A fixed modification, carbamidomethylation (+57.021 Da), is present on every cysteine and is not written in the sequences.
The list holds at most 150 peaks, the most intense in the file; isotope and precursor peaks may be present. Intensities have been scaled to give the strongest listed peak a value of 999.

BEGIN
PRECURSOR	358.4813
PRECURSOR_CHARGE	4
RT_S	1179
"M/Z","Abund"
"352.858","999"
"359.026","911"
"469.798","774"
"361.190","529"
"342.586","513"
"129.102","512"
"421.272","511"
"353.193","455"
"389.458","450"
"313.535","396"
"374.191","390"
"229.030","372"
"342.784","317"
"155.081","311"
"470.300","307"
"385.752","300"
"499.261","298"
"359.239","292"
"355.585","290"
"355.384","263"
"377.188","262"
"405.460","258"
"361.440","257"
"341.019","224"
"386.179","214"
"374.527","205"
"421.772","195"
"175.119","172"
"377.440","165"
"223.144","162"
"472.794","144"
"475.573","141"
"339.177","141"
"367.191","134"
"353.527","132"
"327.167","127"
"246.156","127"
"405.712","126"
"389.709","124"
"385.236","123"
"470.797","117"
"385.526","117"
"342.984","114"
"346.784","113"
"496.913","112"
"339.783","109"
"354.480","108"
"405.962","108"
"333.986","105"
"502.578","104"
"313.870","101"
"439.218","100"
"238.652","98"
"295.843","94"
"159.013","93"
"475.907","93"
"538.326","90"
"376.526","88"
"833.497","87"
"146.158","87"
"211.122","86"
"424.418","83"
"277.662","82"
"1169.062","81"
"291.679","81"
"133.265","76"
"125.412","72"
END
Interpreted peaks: 175.119 [y1], 385.752 [y6(2+)], 421.272 [y7(2+)], 469.798 [y8(2+)], 313.535 [y8(3+)], 538.326 [y9(2+)], 129.102 [b2(2+)], 238.652 [b4-NH3(2+)], 313.870 [y8(3+) isotope], 421.772 [y7(2+) isotope], 470.300 [y8(2+) isotope]
Leading candidate: KKVHPAVVIRQR
Estimated confidence: confident
PTMs: none | Elemental formula: C64H115N23O14 | Intensity explained: 23% | Bonds covered: 6 of 11 | From protein: Large ribosomal subunit protein uL14 (RPL23, P62829) | Position in protein: 74-85 | Stretches of unproven order: V7-Q11

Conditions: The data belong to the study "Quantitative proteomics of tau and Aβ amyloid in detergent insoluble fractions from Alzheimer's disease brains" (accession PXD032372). Sample source (organism): Homo sapiens. The sample: material: frontal cortex; clinical group: Alzheimer's disease. The proteins were cleaved with Lys-N. Recorded with HCD fragmentation (instrument: Orbitrap Eclipse).